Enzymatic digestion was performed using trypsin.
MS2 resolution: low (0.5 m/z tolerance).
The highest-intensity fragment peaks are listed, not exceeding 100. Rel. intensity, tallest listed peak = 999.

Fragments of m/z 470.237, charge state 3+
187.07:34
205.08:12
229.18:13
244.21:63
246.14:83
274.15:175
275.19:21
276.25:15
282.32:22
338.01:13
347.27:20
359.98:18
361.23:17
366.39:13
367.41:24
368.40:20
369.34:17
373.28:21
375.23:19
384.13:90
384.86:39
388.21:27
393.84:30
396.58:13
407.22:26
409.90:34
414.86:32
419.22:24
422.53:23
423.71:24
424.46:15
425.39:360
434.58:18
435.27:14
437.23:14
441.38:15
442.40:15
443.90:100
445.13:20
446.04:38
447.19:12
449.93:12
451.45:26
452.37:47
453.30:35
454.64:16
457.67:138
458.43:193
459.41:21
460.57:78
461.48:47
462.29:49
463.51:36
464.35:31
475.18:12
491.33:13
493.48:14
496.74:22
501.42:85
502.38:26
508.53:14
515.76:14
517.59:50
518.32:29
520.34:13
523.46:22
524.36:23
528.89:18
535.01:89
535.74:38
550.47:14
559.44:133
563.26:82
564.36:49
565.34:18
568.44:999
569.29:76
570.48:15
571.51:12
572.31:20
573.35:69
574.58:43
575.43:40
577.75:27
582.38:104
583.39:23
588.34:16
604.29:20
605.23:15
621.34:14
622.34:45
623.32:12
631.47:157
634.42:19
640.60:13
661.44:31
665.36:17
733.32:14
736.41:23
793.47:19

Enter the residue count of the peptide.
Number of residues: 12.

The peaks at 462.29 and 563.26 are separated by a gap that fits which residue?
gap=100.97; residue=threonine (T); residue mass=101.05

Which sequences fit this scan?
SWTDKDLTDLSK
Reliability: very strong, 99%
Other contenders: nothing close

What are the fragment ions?
a(2) 246.14, b(2) 274.15, y(4) 462.29, y(10)-H2O(2+) 559.44, y(5) 563.26, y(10)(2+) 568.44

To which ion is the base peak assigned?
The peak at m/z 568.44 comes from y(10)(2+), that is, the last 10 residues (TDKDLTDLSK), charge 2+.

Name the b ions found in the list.
b2.

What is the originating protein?
GPI transamidase component PIG-S (A0A8W8IQ94), residues 72 to 83 (shared; other genes: 2).

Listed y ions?
y4, y5 and y10.